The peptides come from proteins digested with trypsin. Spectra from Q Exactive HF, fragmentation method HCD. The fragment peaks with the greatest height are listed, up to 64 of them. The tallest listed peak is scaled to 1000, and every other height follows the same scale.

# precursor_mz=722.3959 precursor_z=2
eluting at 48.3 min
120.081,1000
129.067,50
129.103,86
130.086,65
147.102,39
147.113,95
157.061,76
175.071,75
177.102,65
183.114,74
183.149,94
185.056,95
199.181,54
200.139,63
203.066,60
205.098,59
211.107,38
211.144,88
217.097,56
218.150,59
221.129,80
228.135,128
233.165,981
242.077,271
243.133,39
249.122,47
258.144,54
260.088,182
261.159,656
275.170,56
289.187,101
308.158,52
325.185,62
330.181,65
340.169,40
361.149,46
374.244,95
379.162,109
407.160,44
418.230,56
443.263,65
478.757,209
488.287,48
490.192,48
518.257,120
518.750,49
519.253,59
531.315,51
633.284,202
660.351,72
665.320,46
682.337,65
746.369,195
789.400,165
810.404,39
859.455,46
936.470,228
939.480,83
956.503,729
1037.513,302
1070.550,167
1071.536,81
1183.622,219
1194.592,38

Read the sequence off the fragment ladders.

Precursor (2+) at m/z 722.3959: neutral mass 1442.777 Da.

With water plus a proton (19.018) as the starting point, the y ladder from the C-terminus reads:
y1 147.113: +128.095 = K
y2 275.170: +128.057 = Q
y4 518.257: +243.087 = tentatively D + Q, or E + N, or G + W, order unknown
y5 633.284: +115.027 = D
y6 746.369: +113.085 = L/I
y7 859.455: +113.086 = L/I
y8 956.503: +97.048 = P
y9 1070.550: +114.047 = N
y10 1183.622: +113.072 = L/I
MH+ exceeds the last y ion by 260.16, corresponding to tentatively F + L/I, order unknown

b-ion series, N-terminus onward, starting at 1.007 (a proton):
b2 261.159: +260.152 = tentatively F + L/I, order unknown
b3 374.244: +113.085 = L/I
b4 488.287: +114.043 = N

So far the sequence reads <260.152>LNPLLD<243.087>QK, with masses in place of the unread parts. L is written for L/I.

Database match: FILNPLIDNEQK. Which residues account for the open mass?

260.152 Da is FI, whose residues add up to 260.152.
243.087 Da is NE, whose residues add up to 243.086.
Its calculated mass is 1442.777 Da, and the precursor gives 1442.777.

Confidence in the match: firm
Peak assignments:
m/z 120.081: immonium F
m/z 233.165: a_2
m/z 956.503: y_8
m/z 261.159: b_2
m/z 1183.622: y_10
m/z 478.757: y_8(2+)
m/z 633.284: y_5
m/z 746.369: y_6
m/z 1070.550: y_9
m/z 228.135: internal LN
m/z 518.257: y_4
m/z 147.113: y_1
m/z 374.244: b_3
m/z 183.149: internal PL-28
m/z 211.144: internal PL
m/z 129.103: y_1-18
m/z 939.480: y_8-17
m/z 130.086: y_1-17
m/z 682.337: internal PLIDNE
m/z 200.139: internal LN-28
m/z 325.185: internal LNP
m/z 275.170: y_2
m/z 258.144: y_2-17
m/z 488.287: b_4
m/z 859.455: y_7